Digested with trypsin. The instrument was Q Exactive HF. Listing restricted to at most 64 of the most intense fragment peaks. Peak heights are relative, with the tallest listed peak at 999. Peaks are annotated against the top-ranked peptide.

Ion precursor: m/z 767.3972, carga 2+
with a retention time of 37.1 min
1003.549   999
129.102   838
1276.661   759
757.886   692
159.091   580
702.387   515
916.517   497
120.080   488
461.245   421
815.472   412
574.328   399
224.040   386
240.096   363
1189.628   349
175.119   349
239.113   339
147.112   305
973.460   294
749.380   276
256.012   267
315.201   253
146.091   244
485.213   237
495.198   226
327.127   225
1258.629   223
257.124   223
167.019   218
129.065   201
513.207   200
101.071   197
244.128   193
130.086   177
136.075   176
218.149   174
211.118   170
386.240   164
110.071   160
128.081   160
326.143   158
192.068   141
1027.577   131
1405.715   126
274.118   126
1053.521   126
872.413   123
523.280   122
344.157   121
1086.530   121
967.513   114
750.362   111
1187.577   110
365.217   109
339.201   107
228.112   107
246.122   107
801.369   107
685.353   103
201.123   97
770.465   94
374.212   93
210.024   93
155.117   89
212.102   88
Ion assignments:
m/z 147.112: y1
m/z 218.149: y2
m/z 365.217: y3
m/z 523.280: y5
m/z 801.369: y7
m/z 872.413: y8
m/z 973.460: y9
m/z 1258.629: y12
m/z 129.102: y1-H2O
m/z 130.086: y1-NH3
m/z 201.123: y2-NH3
m/z 120.080: immonium F
m/z 136.075: immonium Y
Best match: KFATLTAYDASFAK (high)
Formula: C72H108N16O21
Calculated mass: 1532.7875 Da
Error: -5.0 ppm
Explained intensity: 20%
Precursor neutral mass: 1532.780 Da
Order taken from the database: K1-F2, A3-L5, Y8-D9, A10-S11
Apparently also in the isolation window: QQSWSTLQLSQAR [z=2] - y1 175.119, b2 257.124, b3 344.157, y3 374.212, y4 461.245, y5 574.328, y6 702.387, y7 815.472, y8 916.517, y9 1003.549, y10 1189.628, y11 1276.661